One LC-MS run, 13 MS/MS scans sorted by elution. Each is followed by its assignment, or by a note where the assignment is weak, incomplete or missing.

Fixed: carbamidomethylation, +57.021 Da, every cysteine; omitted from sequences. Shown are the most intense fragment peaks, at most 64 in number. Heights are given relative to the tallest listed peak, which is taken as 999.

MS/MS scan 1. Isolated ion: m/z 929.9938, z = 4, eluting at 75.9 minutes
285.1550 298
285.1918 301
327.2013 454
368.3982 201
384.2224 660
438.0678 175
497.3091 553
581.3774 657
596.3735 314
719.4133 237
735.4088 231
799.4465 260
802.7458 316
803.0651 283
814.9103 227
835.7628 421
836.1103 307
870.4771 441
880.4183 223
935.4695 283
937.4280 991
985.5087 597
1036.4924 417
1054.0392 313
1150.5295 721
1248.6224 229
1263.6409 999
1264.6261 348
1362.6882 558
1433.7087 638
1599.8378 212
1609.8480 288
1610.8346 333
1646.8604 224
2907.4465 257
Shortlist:
- KRPPMAM(ox)VNSDKGITNLHVPSDVIIDASMPPVIR with an M+2 precursor | long shot, 30%
- KRPPM(ox)AMVNSDKGITNLHVPSDVIIDASMPPVIR with an M+2 precursor | long shot, 25%
- other | toss-up, 45%
These differ only in where the modification sits.
Precursor neutral mass: 3715.946 Da (M+2 peak)
Peaks accounted for (best match): 581.3774 y5, 799.4465 y7, 870.4771 y8, 935.4695 b17^2, 985.5087 y9, 1609.8480 y15

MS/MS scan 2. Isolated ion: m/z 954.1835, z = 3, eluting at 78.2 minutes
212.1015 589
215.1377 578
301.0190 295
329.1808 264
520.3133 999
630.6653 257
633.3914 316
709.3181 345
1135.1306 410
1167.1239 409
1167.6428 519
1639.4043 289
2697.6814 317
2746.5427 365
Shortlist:
- TINPTPGGPDREPLM(ox)VTVVHVLPYLK with an M+1 precursor | toss-up, 55%
- other | toss-up, 45%
Precursor neutral mass: 2859.529 Da (M+1 peak)
Peaks accounted for: 212.1015 internal-NP, 215.1377 b2, 329.1808 b3, 520.3133 y4, 633.3914 y5, 1135.1306 y21-CH4SO^2, 1167.1239 y21^2

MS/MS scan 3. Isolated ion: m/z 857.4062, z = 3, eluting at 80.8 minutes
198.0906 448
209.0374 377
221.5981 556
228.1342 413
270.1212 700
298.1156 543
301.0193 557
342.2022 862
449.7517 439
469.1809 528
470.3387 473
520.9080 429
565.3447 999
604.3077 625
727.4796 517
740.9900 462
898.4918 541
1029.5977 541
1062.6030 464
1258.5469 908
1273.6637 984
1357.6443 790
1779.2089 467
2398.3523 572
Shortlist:
- EWAQNGWLNIVGGCCGTTPAHIK with an M+1 precursor | toss-up, 55%
- other | toss-up, 45%
Precursor neutral mass: 2569.197 Da (M+1 peak)
Peaks accounted for: 298.1156 b2-H2O, 565.3447 y5, 1258.5469 y12, 1357.6443 y13

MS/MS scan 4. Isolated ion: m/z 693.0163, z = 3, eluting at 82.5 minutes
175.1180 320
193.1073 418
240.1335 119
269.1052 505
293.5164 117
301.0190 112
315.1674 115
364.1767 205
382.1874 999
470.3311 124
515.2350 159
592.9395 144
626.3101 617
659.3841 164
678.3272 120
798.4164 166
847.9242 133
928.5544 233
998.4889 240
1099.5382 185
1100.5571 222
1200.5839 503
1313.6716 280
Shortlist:
- HMIPFHLTTAEFFETVR with an M+1 precursor | near certain, 99%
Taxon: Nitrospira moscoviensis
Precursor neutral mass: 2076.027 Da (M+1 peak)
Peaks accounted for: 175.1180 y1, 269.1052 b2, 364.1767 b3-H2O, 382.1874 b3, 626.3101 b5, 798.4164 y6, 847.9242 y14^2, 998.4889 y8, 1099.5382 y9, 1200.5839 y10, 1313.6716 y11

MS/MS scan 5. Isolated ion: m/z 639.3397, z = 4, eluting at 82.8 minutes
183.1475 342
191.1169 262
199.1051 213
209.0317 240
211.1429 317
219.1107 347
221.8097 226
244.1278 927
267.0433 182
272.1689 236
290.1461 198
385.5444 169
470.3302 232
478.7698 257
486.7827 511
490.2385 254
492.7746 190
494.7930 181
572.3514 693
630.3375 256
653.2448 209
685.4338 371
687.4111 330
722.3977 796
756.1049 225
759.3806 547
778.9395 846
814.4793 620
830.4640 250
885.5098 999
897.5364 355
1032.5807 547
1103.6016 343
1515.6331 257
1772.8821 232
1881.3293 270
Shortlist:
- RGIVMSDHTLGSIVDQSIAELRR with an M+1 precursor | toss-up, 60%
- other | toss-up, 40%
Precursor neutral mass: 2553.330 Da (M+1 peak)
Peaks accounted for: 486.7827 y8^2, 490.2385 b9-H2O^2, 722.3977 y13^2, 759.3806 b7, 778.9395 y14^2

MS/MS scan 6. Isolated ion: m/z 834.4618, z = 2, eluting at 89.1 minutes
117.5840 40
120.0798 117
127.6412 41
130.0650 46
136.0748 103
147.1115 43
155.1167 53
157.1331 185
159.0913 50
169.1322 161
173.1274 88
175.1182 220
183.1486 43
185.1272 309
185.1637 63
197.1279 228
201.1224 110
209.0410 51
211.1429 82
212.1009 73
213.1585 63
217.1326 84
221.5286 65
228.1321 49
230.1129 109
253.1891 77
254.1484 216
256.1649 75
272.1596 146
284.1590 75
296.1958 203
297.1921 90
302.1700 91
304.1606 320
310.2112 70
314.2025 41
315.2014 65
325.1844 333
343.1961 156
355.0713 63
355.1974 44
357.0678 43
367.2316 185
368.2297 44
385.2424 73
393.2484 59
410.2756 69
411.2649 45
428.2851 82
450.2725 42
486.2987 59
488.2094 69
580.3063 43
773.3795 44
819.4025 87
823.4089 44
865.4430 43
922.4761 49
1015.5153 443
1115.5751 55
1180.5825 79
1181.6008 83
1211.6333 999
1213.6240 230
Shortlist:
- LAASLPVPVITWDER with an M+1 precursor | near certain, 99%
Taxon: Nitrospira moscoviensis
Precursor neutral mass: 1666.909 Da (M+1 peak)
Peaks accounted for: 157.1331 a2, 159.0913 imm W, 169.1322 internal-PV-CO, 173.1274 internal-SL-CO, 175.1182 y1, 183.1486 internal-LP-CO, 185.1272 b2, 185.1637 internal-VI-CO, 197.1279 internal-PV, 201.1224 internal-SL, 211.1429 internal-LP, 212.1009 internal-AAS-H2O, 213.1585 internal-VI, 230.1129 internal-AAS, 254.1484 internal-ASL-H2O, 256.1649 b3, 272.1596 internal-ASL, 296.1958 internal-VPV, 304.1606 y2, 310.2112 internal-LPV, 315.2014 a4, 325.1844 b4-H2O, 343.1961 b4, 393.2484 internal-PVPV, 819.4025 y6, 1015.5153 y8, 1211.6333 y10

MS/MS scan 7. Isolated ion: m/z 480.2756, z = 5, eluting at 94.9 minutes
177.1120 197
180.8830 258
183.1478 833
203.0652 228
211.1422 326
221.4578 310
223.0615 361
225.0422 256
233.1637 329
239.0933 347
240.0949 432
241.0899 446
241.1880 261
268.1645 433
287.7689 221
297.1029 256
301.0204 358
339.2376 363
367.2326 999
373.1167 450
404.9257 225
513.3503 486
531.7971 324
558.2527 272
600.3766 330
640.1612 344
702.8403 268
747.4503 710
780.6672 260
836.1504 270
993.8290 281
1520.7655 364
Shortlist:
- NKEEGLPIGVIAIDSIFSPIKR with an M+1 precursor | toss-up, 60%
- other | toss-up, 40%
Precursor neutral mass: 2396.342 Da (M+1 peak)
Peaks accounted for: 513.3503 y4, 531.7971 y9^2, 558.2527 b5, 600.3766 y5, 747.4503 y6

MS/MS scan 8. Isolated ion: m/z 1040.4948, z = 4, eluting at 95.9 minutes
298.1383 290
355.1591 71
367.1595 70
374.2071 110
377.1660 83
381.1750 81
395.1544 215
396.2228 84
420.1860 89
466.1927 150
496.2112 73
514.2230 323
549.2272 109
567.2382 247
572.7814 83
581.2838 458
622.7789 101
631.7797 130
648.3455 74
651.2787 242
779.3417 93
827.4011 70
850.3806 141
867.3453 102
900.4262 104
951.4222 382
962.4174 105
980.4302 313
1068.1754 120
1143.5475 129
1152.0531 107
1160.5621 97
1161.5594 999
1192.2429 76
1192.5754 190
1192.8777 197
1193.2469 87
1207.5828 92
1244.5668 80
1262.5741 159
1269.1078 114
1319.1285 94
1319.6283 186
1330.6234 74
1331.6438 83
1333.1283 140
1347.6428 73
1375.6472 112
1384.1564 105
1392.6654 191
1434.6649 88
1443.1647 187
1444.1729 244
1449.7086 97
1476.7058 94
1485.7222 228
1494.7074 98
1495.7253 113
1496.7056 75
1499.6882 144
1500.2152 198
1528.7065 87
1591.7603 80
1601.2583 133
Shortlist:
- EGPEATPYLPNAIFTTNPFVRPDDYGIPITAQHHDDK, carrying a sodium ion in place of a proton (+21.982 Da) at an undetermined site | toss-up, 40%
- other | toss-up, 60%
Precursor neutral mass: 4157.950 Da
Peaks accounted for: 298.1383 internal-PEA, 355.1591 internal-GPEA, 374.2071 internal-PYL, 377.1660 y3, 381.1750 y6-H2O^2, 396.2228 internal-LPNA, 496.2112 y4-H2O, 514.2230 y4, 581.2838 y10^2, 648.3455 internal-PITAQH, 651.2787 y5, 779.3417 y6, 850.3806 y7, 867.3453 b8, 951.4222 y8, 962.4174 b9-H2O, 980.4302 b9, 1143.5475 y10-H2O, 1152.0531 y20-H2O^2, 1160.5621 b21-H2O^2, 1161.5594 y10, 1244.5668 b12-H2O, 1262.5741 b12, 1319.1285 y23^2, 1319.6283 y23^2+i, 1331.6438 y12, 1333.1283 b24^2, 1347.6428 a13, 1375.6472 b13, 1384.1564 y24-NH3^2, 1392.6654 y24^2, 1434.6649 b26-NH3^2, 1443.1647 b26^2, 1476.7058 y13-H2O, 1494.7074 y13, 1499.6882 b27^2, 1591.7603 y14-H2O

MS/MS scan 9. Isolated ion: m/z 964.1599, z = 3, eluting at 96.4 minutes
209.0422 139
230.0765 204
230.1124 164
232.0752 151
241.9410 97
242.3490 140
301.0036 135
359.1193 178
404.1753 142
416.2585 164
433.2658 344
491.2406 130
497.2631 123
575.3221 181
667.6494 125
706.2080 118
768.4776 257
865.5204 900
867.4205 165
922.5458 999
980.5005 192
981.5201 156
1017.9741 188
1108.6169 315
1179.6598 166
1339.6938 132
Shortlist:
- EYPQHIVLVNDELCAWGPPAAILQR with an M+1 precursor | very likely, 90%
Taxon: Nitrospira moscoviensis
Precursor neutral mass: 2889.458 Da (M+1 peak)
Peaks accounted for: 230.0765 internal-ND, 232.0752 internal-CA, 359.1193 internal-NDE, 416.2585 y3, 433.2658 y8^2, 768.4776 y7, 865.5204 y8, 867.4205 b7, 922.5458 y9, 980.5005 b8, 1108.6169 y10, 1179.6598 y11, 1339.6938 y12

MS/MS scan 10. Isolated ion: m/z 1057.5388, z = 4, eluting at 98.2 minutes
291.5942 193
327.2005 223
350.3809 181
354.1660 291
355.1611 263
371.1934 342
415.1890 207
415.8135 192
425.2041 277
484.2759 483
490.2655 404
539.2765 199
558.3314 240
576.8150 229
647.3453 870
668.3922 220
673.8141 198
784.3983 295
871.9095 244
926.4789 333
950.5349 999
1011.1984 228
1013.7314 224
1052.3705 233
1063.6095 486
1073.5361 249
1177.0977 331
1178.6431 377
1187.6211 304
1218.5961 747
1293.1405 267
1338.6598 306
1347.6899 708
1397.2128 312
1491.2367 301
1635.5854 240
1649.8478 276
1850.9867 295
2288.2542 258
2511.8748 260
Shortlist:
- LIQELAYGSGNVGMVGGQVFDIQAEN(deam)KDIDLPTLQNIHK with an M+1 precursor | toss-up, 50%
- LIQELAYGSGNVGMVGGQVFDIQ(deam)AENKDIDLPTLQNIHK with an M+1 precursor | long shot, 5%
- other | toss-up, 45%
Precursor neutral mass: 4226.126 Da (M+1 peak)
Peaks accounted for (best match): 484.2759 b4, 668.3922 b6, 950.5349 y8, 1063.6095 y9, 1177.0977 y20^2, 1178.6431 y10, 1338.6598 y24-H2O^2, 1347.6899 y24^2, 1397.2128 y25^2, 1491.2367 y27^2

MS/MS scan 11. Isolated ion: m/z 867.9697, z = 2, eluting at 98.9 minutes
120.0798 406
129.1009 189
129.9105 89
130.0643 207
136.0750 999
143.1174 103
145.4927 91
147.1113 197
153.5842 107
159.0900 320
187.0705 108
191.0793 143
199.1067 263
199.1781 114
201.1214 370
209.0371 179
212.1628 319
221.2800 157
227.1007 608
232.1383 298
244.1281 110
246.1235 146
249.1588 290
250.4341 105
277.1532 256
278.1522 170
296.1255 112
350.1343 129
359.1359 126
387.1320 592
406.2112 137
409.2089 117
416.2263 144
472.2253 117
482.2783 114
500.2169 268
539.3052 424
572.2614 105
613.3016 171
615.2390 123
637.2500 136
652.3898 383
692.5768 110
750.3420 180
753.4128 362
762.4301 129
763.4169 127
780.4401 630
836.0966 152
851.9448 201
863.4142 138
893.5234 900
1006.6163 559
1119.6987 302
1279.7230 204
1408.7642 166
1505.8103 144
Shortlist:
- DLPECLLLQLGHLGR with an M+1 precursor | near certain, 99%
Taxon: Nitrospira moscoviensis
Precursor neutral mass: 1733.925 Da (M+1 peak)
Peaks accounted for: 201.1214 a2, 232.1383 y2, 387.1320 internal-PEC, 482.2783 y4, 500.2169 internal-LPEC, 539.3052 y5, 613.3016 internal-PECLL, 615.2390 b5, 652.3898 y6, 753.4128 y13^2, 763.4169 y7-NH3, 780.4401 y7, 893.5234 y8, 1006.6163 y9, 1119.6987 y10, 1279.7230 y11, 1408.7642 y12, 1505.8103 y13

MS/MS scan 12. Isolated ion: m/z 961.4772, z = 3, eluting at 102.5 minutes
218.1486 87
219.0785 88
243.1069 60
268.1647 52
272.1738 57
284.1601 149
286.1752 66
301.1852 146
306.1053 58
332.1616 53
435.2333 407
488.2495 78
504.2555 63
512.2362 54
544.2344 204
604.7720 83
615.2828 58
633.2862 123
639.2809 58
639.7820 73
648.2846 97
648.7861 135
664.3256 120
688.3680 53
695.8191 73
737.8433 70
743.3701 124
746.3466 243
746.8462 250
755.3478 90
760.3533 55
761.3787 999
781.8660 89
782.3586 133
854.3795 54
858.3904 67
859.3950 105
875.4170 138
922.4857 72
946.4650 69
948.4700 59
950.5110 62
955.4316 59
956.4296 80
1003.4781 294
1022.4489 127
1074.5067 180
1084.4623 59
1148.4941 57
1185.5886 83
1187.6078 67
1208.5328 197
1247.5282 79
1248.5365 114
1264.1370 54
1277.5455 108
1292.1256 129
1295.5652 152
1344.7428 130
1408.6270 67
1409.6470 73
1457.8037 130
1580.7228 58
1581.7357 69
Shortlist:
- EAFRPEEYWSITALLAGANPPSFDAK with an M+2 precursor | near certain, 98%
Taxon: Nitrospira moscoviensis
Precursor neutral mass: 2881.410 Da (M+2 peak)
Peaks accounted for: 218.1486 y2, 243.1069 internal-GAN, 268.1647 internal-ITA-H2O, 286.1752 internal-ITA, 488.2495 internal-WSIT, 504.2555 b4, 544.2344 internal-PPSFD, 604.7720 b9^2, 639.2809 b10-H2O^2, 639.7820 b10-NH3^2, 648.2846 b10^2, 648.7861 b10^2+i, 664.3256 y6, 695.8191 b11-H2O^2, 743.3701 y7-H2O, 746.3466 b12-H2O^2, 746.8462 b12-NH3^2, 755.3478 b12^2, 761.3787 y7, 781.8660 b13-H2O^2, 782.3586 b13-NH3^2, 858.3904 y8-NH3, 859.3950 b7, 875.4170 y8, 946.4650 y9, 1003.4781 y10, 1022.4489 b8, 1074.5067 y11, 1187.6078 y12, 1208.5328 b9, 1277.5455 b10-H2O, 1295.5652 b10, 1408.6270 b11, 1580.7228 b13, 1581.7357 b13+i

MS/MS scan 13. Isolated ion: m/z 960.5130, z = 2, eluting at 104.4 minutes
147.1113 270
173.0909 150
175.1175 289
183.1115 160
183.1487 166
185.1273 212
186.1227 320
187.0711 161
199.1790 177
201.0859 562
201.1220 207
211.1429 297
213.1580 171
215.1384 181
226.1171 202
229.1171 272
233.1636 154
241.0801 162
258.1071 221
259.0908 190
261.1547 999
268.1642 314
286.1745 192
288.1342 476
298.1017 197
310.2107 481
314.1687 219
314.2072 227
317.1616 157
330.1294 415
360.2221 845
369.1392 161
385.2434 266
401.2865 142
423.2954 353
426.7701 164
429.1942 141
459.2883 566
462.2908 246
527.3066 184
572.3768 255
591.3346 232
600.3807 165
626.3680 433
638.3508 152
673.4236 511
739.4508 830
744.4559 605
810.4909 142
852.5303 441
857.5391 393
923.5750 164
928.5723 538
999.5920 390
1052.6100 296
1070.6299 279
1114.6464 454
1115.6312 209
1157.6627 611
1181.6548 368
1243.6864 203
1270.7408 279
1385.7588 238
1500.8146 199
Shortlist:
- GTFLDDLSAAQTVAQLLR with an M+1 precursor | near certain, 99%
Taxon: Nitrospira moscoviensis
Precursor neutral mass: 1919.011 Da (M+1 peak)
Peaks accounted for: 175.1175 y1, 288.1342 b3-H2O, 401.2865 y3, 527.3066 y10-NH3^2, 600.3807 y5, 999.5920 y9, 1052.6100 y10-H2O, 1070.6299 y10, 1157.6627 y11, 1270.7408 y12, 1385.7588 y13, 1500.8146 y14

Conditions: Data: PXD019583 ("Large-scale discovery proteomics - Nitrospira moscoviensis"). Material from Nitrospira moscoviensis was analysed. The proteins underwent trypsin digestion. The instrument in this experiment was Q Exactive.